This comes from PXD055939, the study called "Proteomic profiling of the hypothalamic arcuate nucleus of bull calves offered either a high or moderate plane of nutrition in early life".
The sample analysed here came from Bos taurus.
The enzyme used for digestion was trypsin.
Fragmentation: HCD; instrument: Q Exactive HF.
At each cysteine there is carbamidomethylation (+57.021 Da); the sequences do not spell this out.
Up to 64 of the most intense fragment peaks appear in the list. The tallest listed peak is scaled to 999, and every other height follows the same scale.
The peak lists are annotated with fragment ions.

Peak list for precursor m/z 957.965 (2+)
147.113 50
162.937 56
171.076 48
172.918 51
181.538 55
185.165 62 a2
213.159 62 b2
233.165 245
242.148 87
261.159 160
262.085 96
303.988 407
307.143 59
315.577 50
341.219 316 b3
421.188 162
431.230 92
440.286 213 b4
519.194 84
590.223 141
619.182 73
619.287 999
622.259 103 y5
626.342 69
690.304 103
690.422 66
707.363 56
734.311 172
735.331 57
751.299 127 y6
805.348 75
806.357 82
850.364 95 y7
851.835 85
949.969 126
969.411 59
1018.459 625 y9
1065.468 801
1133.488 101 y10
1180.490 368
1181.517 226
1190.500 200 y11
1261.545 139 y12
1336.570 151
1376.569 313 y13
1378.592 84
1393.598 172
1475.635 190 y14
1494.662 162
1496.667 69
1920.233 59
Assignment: VLQVVDAGDPAVEACESR [high]
Elemental formula: C79H131N23O30S; Monoisotopic mass: 1913.9153 Da; Matched intensity: 30%; Cleavages seen: 11 of 17; Protein: Transcription factor 25 (TCF25, F1MYH7); Protein's organism: Bos taurus
Probable co-eluting peptide: FLCTGGVDPYADPNTCK/2 at m/z 957.92, with y1 (147.113); b2 (261.159); y2 (307.143); b3 (421.188); y5 (619.287); y6 (734.311); y7 (805.348); y9 (1065.468); y10 (1180.490); b11 (1181.517); y12 (1336.570); b13 (1393.598)